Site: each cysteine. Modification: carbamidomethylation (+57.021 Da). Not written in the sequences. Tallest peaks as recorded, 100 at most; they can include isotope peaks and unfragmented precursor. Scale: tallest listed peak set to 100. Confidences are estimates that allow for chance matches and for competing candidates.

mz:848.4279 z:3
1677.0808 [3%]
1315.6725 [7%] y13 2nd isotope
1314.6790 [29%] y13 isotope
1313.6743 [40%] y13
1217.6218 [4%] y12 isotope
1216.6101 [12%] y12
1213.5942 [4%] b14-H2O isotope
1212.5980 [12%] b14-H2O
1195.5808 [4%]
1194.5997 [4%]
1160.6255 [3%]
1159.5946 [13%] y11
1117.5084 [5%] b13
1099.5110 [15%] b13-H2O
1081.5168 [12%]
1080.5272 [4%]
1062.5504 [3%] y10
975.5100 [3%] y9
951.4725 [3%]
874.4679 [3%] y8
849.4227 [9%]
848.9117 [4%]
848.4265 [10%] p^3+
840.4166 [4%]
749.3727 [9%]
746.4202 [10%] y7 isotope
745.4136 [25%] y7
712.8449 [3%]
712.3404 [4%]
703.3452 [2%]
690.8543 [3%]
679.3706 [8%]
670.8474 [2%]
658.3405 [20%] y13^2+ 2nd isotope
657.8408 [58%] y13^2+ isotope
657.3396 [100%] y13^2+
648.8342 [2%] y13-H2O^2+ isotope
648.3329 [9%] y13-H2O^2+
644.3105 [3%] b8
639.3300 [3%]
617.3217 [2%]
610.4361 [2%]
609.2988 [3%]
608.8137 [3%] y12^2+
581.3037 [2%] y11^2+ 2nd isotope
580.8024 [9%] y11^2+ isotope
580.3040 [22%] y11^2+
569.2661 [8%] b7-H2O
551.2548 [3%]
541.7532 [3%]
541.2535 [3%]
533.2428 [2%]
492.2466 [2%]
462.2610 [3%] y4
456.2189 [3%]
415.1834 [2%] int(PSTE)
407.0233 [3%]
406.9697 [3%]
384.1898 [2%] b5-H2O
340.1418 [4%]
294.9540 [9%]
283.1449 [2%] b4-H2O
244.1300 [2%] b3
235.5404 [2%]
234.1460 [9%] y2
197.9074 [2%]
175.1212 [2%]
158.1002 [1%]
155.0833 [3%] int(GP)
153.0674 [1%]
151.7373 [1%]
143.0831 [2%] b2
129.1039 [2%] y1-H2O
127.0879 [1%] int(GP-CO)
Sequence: AATGTGQGPSTSTIPGPSTEPSVVESK, 99%
Modified residues: none; Chemical formula: C106H175N29O43; Precursor mass error: +8.6 ppm; Share of listed intensity explained: 77%; Bonds covered: 13 of 26; Protein: E3 ubiquitin-protein ligase UBR5 (UBR5, O95071); Location: 1053-1079; Neutral mass: 2542.262 Da; Residues whose order the peaks leave open: G4-G8, P9-T13, P21-V23, V24-E25, S26-K27

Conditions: Sample from Homo sapiens. Peptide fragmentation: HCD.